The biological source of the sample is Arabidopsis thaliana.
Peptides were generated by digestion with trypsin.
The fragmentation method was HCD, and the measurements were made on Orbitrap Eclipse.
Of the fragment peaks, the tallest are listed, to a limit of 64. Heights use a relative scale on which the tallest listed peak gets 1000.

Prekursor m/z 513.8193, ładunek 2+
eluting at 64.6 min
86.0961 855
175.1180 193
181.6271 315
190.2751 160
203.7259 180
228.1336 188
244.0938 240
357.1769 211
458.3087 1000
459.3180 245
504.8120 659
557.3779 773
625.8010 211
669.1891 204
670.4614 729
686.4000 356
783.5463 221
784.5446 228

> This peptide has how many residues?
A total of 9 residues.

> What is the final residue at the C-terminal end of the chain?
R = arginine.

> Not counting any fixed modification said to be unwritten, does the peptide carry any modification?
Negative.

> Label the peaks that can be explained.
458.31 [y4], 86.10 [imm(L/I)], 557.38 [y5], 670.46 [y6], 504.81 [precursor-H2O++], 244.09 [b2], 783.55 [y7], 357.18 [b3], 175.12 [y1]

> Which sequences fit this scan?
QDILVGLLR 99%

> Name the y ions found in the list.
y1, y4, y5, y6 and y7.

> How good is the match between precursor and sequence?
That is an error of +0.7 ppm, since the calculated m/z is 513.8189.

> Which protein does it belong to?
Elongator complex protein 3 (HAG3, Q93ZR1), residues 462 to 470; it is shared, with other genes numbering 1.

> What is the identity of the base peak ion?
The ion y4 accounts for m/z 458.3087: the last 4 residues (GLLR), charge 1+.